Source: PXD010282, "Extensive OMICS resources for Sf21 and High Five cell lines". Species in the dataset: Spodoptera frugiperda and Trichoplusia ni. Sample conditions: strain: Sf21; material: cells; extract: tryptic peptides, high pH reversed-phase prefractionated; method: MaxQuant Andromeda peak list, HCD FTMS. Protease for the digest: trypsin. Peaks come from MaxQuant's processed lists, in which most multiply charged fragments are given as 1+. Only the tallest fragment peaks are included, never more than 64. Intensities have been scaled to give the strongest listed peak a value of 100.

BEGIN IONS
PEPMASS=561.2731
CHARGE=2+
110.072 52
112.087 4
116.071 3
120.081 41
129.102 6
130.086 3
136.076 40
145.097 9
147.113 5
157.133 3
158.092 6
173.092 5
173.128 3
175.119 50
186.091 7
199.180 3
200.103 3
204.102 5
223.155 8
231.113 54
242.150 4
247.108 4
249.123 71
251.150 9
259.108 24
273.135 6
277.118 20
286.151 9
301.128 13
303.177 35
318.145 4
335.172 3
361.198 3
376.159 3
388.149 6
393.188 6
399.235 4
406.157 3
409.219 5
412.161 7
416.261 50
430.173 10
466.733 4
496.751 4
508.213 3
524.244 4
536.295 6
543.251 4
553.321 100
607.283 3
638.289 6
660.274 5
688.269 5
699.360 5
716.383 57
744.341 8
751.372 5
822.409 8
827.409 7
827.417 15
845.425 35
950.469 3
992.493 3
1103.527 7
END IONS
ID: EFEYHIQR, firm, 99%
Modified residues: none
Calculated monoisotopic mass: 1120.5302 Da
Precursor mass error: +1.3 ppm
Backbone bonds with an ion: 7 of 7
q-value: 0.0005
Neutral mass: 1120.532 Da
Fragment annotation: 175.119 (y1), 303.177 (y2), 416.261 (y3), 553.321 (y4), 716.383 (y5), 845.425 (y6), 992.493 (y7), 496.751 (y7²⁺), 277.118 (b2), 406.157 (b3), 158.092 (y1-NH3), 286.151 (y2-NH3), 399.235 (y3-NH3), 536.295 (y4-NH3), 699.360 (y5-NH3), 827.417 (y6-H2O), 259.108 (b2-H2O), 388.149 (b3-H2O), 688.269 (b5-H2O), 249.123 (a2), 223.155 (HI-CO internal), 242.150 (IQ internal), 251.150 (HI internal), 273.135 (YH-CO internal), 301.128 (YH internal), 412.161 (EYH-H2O internal), 430.173 (EYH internal), 110.072 (imm H), 112.087 (imm R-NH3), 120.081 (imm F), 136.076 (imm Y)